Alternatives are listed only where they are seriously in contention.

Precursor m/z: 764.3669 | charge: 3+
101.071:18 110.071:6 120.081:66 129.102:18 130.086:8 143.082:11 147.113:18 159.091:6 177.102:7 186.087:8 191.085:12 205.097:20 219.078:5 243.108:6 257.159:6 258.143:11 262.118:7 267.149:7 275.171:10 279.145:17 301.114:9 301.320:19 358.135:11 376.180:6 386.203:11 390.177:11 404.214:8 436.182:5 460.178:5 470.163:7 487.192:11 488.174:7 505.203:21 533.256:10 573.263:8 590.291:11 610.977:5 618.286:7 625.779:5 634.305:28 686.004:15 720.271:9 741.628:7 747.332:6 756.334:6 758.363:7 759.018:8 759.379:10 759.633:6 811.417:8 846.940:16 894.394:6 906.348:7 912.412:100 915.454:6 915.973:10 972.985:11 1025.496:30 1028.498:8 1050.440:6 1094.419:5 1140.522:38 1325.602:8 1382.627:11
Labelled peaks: 101.071 (imm. Q); 110.071 (imm. H); 120.081 (imm. F); 129.102 (y1-18); 130.086 (y1-17); 147.113 (y1); 191.085 (a2); 219.078 (b2); 258.143 (y2-18); 436.182 (y4); 758.363 (prec-18^3); 811.417 (y15^2); 846.940 (y16^2); 915.454 (y17^2); 972.985 (y18^2); 1028.498 (y19-17^2)
Peptide: SMQN(+0.98)HAAVFRVGSVLQEGCEK
Certainty: 85%
Also possible: something else (15%)
Modified residues: deamidation on N4
Chemical formula: C96H155N29O32S2
Error: -2.0 ppm
Bonds covered: 7 of 20
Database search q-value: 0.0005
From protein: Succinate dehydrogenase [ubiquinone] flavoprotein subunit, mitochondrial (Sdha, Q8K2B3)
Location: 518-538
Protein's organism: Mus musculus
Neutral mass: 2290.079 Da
Order taken from the database: S1-M2, A7-E17, G18-E20

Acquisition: The origin of the sample is Mus musculus. The sample: strain: C57BL/10J; extract: SDS lysate, MED FASP LysC and trypsin digest. Cleaved with trypsin. The instrument in this experiment was Q Exactive HF; ions were fragmented by HCD.